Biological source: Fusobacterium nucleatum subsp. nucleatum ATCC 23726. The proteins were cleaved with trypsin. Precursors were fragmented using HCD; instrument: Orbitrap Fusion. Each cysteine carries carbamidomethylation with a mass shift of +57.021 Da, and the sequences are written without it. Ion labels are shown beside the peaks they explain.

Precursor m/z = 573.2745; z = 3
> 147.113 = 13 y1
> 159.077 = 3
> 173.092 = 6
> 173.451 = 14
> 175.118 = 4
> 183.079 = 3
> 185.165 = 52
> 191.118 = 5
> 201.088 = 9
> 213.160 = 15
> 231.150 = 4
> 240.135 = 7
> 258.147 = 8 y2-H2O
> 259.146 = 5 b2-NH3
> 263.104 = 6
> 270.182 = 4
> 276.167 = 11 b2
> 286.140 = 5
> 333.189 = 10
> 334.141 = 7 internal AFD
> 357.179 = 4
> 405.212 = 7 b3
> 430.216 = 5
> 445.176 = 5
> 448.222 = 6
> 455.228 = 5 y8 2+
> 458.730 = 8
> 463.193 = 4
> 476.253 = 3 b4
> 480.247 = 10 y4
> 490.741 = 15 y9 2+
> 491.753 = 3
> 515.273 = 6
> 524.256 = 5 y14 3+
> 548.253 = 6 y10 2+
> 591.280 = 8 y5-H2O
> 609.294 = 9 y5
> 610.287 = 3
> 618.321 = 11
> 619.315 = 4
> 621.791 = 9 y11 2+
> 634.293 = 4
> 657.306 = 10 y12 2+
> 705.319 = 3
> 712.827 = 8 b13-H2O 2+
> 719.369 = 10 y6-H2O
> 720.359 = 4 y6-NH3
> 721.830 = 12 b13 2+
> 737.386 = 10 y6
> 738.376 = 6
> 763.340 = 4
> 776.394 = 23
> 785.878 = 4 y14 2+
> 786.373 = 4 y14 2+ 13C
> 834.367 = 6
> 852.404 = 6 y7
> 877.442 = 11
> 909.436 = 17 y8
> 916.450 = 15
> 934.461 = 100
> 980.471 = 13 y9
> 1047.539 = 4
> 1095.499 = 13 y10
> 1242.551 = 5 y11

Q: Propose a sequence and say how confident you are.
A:
1. FKEAFDAGDKEGFEK | 99%
Probable co-eluting peptide: VIGTGTGLDSAR, charge 2, m/z 573.81; its peaks: y1 175.12, b2 213.16, b3 270.18, y3 333.19, y6 618.32, y8 776.39, y9 877.44, y10 934.46